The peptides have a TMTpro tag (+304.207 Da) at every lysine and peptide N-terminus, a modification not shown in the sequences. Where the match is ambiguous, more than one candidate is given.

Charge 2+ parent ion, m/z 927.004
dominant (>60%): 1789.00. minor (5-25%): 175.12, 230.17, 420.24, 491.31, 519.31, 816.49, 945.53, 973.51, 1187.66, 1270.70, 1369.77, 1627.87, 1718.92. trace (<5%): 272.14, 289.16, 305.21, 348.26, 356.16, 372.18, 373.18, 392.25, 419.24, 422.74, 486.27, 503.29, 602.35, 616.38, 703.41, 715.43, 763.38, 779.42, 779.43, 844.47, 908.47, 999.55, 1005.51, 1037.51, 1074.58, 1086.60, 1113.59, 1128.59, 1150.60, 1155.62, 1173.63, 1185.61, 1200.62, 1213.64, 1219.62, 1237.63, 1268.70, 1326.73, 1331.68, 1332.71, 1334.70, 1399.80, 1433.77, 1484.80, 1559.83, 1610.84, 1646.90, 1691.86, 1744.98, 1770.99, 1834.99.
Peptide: DVM(ox)LEELSLLTNR
Certainty: 0.99
Other candidates: none close
PTMs: oxidation on M3
Molecular formula: C73[13C]7H138N18[15N]2O27S
Theoretical neutral mass: 1851.9937 Da
Ions assigned:
mz,ion
175.12,y1
289.16,y2
503.29,y4
616.38,y5
703.41,y6
816.49,y7
945.53,y8
1074.58,y9
1187.66,y10
1334.70,y11
1433.77,y12
420.24,b1
519.31,b2
779.43,b4
908.47,b5
1037.51,b6
1150.60,b7
1237.63,b8
272.14,y2-NH3
373.18,y3-NH3
486.27,y4-NH3
1270.70,y11-CH4SO
1369.77,y12-CH4SO
602.35,b3-CH4SO
715.43,b4-CH4SO
844.47,b5-CH4SO
973.51,b6-CH4SO
1086.60,b7-CH4SO
1173.63,b8-CH4SO
1219.62,b8-H2O
1332.71,b9-H2O
1399.80,b10-CH4SO
392.25,a1
491.31,a2
372.18,int LEE
305.21,intact tag

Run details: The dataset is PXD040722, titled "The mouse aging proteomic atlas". Taxonomy: Mus musculus. The sample: strain: C57BL/6J; genotype: wild type; mixed in run: ages 6, 15, 24 and 30 months. The sample was digested using trypsin. Measured on Orbitrap Fusion Lumos.